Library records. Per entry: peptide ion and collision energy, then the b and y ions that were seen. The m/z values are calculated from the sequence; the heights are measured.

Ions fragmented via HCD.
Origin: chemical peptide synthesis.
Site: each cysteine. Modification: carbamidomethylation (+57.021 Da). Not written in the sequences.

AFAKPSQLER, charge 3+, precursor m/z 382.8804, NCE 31
175.119	10	y1
219.113	6	b2
304.162	4	y2
365.198	16	y6(2+)
365.698	6	b7(2+)
417.246	8	y3
418.245	1	b4
429.246	6	y7(2+)
464.764	1	y8(2+)
545.304	6	y4
632.336	16	y5
729.389	100	y6
730.388	32	b7
857.484	3	y7

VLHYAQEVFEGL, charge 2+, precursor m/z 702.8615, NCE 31
132.102	46	y1
189.123	63	y2
213.160	4	b2
318.166	13	y3
350.219	25	b3
421.214	23	b7(2+)
465.234	19	y4
470.748	17	b8(2+)
513.282	21	b4
544.282	4	b9(2+)
584.319	21	b5
712.378	27	b6
841.420	98	b7
940.489	100	b8
1087.557	34	b9
1216.600	18	b10
1273.621	8	b11

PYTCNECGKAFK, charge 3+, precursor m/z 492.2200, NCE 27
147.113	13	y1
261.123	18	b2
275.671	1	y5(2+)
294.181	10	y2
355.686	8	y6(2+)
362.171	8	b3
365.218	13	y3
420.208	2	y7(2+)
477.229	4	y8(2+)
522.202	6	b4
550.335	18	y5
557.244	25	y9(2+)
591.239	8	b10(2+)
607.768	100	y10(2+)
636.245	9	b5
664.774	6	b11(2+)
689.300	70	y11(2+)
710.365	24	y6
765.287	7	b6
839.408	6	y7
953.451	11	y8
1113.482	5	y9

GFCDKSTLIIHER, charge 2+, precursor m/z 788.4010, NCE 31
175.119	28	y1
205.097	15	b2
304.162	15	y2
365.128	20	b3
441.220	45	y3
480.155	12	b4
548.827	23	y9(2+)
554.305	49	y4
606.341	6	y10(2+)
608.250	5	b5
636.824	1	b11(2+)
667.389	36	y5
686.356	43	y11(2+)
695.282	11	b6
759.890	7	y12(2+)
780.473	19	y6
796.329	5	b7
881.520	43	y7
909.413	7	b8
968.552	100	y8
1022.498	9	b9
1096.647	24	y9
1135.582	6	b10
1211.674	26	y10
1272.641	3	b11
1371.705	8	y11
1401.683	4	b12

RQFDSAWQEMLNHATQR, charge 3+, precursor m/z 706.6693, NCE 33
159.092	67	immonium W
175.119	17	y1
285.167	2	b2
303.178	5	y2
306.664	22	y5(2+)
363.686	11	y6(2+)
404.225	18	y3
420.228	6	y7(2+)
446.209	14	b7(2+)
475.262	39	y4
485.748	10	y8(2+)
510.238	10	b8(2+)
547.262	26	b4
550.269	7	y9(2+)
574.760	21	b9(2+)
612.321	37	y5
614.299	3	y10(2+)
634.294	13	b5
705.331	100	b6
707.338	54	y11(2+)
726.364	61	y6
839.448	43	y7
857.891	1	b14(2+)
891.411	49	b7
908.415	5	b15(2+)
970.489	29	y8
1019.469	13	b8
1099.531	35	y9
1148.512	26	b9
1227.590	12	y10
1279.552	11	b10
1392.636	3	b11
1506.679	7	b12

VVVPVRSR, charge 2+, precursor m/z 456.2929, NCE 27
175.119	13	y1
199.144	100	b2
262.151	4	y2
298.213	13	b3
307.690	74	y5(2+)
357.224	67	y6(2+)
406.759	23	y7(2+)
517.320	2	y4
614.373	97	y5
650.435	3	b6
713.442	27	y6
737.467	4	b7
812.510	3	y7

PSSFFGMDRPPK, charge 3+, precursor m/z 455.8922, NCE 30
147.113	4	y1
185.092	18	b2
244.166	6	y2
249.163	9	y4(2+)
272.124	8	b3
306.677	2	y5(2+)
341.218	18	y3
372.197	5	y6(2+)
400.708	11	y7(2+)
419.193	24	b4
474.242	38	y8(2+)
497.319	19	y4
513.229	21	b9(2+)
547.776	20	y9(2+)
561.755	4	b10(2+)
566.261	2	b5
591.292	22	y10(2+)
612.346	48	y5
623.282	3	b6
634.808	46	y11(2+)
743.387	24	y6
800.408	100	y7
947.477	49	y8
1025.451	2	b9
1094.545	5	y9

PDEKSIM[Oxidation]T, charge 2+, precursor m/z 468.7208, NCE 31
120.066	44	y1
213.087	75	b2
267.101	54	y2
342.130	37	b3
380.185	10	y3
409.192	12	b7(2+)
470.225	27	b4
557.257	33	b5
595.312	15	y5
670.341	19	b6
724.355	29	y6
839.382	100	y7

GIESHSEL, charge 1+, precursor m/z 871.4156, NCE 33
171.113	38	b2
485.235	100	y4
524.246	71	b5
572.267	58	y5
611.278	86	b6
701.310	26	y6
740.321	46	b7

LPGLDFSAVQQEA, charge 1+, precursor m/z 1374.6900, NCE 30
268.166	35	b3
475.215	20	y4
496.277	45	b5
643.345	37	b6
801.414	75	b8
900.483	100	b9
1028.541	58	b10
1261.606	32	y12
1285.642	33	b12

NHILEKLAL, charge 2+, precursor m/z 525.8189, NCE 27
132.102	24	y1
203.139	30	y2
252.109	100	b2
316.223	3	y3
365.193	43	b3
368.211	3	b6(2+)
424.753	23	b7(2+)
444.318	11	y4
460.272	60	b8(2+)
468.797	30	y8(2+)
478.277	12	b4
573.361	13	y5
607.320	18	b5
686.445	46	y6
735.415	18	b6
799.529	54	y7
848.499	18	b7
919.536	5	b8

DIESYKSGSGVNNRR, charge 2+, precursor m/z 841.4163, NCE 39
175.119	86	y1
229.118	100	b2
331.220	8	y2
358.161	56	b3
430.228	2	y8(2+)
445.193	22	b4
445.263	3	y3
473.744	6	y9(2+)
484.222	1	b9(2+)
537.792	15	y10(2+)
559.306	4	y4
608.256	1	b5
619.323	13	y11(2+)
662.839	41	y12(2+)
715.396	3	y6
727.361	13	y13(2+)
754.360	4	b14(2+)
783.903	41	y14(2+)
802.428	4	y7
823.383	7	b7
859.449	9	y8
880.405	2	b8
946.481	17	y9
1074.576	6	y10
1324.672	2	y12
1507.714	3	b14

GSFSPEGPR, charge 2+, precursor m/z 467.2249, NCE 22
145.061	9	b2
278.148	30	y5(2+)
292.129	9	b3
321.664	9	y6(2+)
329.193	8	y3
379.161	30	b4
395.198	36	y7(2+)
438.714	2	y8(2+)
555.289	100	y5
642.321	56	y6
789.389	20	y7